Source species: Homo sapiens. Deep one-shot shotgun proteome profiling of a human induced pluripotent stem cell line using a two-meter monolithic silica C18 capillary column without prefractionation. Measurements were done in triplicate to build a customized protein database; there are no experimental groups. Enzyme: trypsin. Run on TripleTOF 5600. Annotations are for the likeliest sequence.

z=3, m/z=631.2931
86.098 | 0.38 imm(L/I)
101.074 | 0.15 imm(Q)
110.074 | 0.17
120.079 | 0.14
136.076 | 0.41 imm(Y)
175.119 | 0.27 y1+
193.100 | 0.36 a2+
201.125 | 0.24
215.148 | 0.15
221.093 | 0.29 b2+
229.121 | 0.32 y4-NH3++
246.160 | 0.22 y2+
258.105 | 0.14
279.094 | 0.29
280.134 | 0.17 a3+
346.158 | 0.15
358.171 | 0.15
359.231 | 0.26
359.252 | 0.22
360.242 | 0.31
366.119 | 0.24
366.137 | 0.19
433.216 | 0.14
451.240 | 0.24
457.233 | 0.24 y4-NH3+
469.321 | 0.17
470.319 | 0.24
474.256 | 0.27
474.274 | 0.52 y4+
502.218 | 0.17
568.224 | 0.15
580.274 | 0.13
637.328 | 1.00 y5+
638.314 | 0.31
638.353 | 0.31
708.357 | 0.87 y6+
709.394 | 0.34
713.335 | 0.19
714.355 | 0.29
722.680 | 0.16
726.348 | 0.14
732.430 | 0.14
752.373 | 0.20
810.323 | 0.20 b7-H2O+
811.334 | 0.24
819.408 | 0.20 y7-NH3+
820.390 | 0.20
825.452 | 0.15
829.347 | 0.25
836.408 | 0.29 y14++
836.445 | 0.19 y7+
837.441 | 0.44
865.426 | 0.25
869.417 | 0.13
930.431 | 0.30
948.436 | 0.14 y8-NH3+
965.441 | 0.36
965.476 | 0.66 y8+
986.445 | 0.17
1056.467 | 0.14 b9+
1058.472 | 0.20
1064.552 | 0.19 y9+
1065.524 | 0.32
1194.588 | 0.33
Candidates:
* GYSYDLEVEQAYDLAR | 99%
Monoisotopic mass: 1890.8636 Da
Matched intensity: 43%
Bonds covered: 9 of 15
Source protein: Proteasome subunit beta type-5 (PSMB5, P28074)
Location: 201-216
Protein's organism: Homo sapiens